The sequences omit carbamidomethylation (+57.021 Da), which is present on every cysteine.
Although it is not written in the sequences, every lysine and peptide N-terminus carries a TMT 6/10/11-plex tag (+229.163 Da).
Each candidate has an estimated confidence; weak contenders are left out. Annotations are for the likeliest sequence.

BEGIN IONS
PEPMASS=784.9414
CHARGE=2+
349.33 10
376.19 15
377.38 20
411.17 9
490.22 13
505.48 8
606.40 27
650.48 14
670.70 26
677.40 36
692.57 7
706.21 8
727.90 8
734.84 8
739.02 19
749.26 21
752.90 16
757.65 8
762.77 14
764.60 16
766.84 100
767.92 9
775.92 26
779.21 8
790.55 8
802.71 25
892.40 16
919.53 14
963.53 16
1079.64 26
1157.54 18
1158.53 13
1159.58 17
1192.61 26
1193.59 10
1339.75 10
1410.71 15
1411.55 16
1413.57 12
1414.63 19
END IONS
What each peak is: {"y1 +K": 376.19, "y2 +E": 505.48, "y3 +T": 606.40, "y4 +A": 677.40, "y5 +L": 790.55, "y6 +E": 919.53, "y7 +C": 1079.64, "y8 +L": 1192.61, "b1 +F": 377.38, "b2 +L": 490.22, "b3 +C": 650.48, "b4 +E": 779.21, "b5 +L": 892.40, "b6 +A": 963.53, "a1": 349.33, "p-H2O(2+)": 775.92}
Ranked matches: {"FLCELATEK": 0.99}
Modifications: only the fixed ones
Formula: C65[13C]8H119N13[15N]2O20S
Calculated mass: 1567.8686 Da
Error: -0.2 ppm
Share of listed intensity explained: 40%
Cleavages seen: 8 of 8
Taxon: Saccharomyces cerevisiae
Observed mass: 1567.868 Da
Order not shown by the fragments: none

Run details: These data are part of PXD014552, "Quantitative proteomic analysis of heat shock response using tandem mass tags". The sample originates from Saccharomyces cerevisiae. MS2 resolution: low (0.5 m/z tolerance).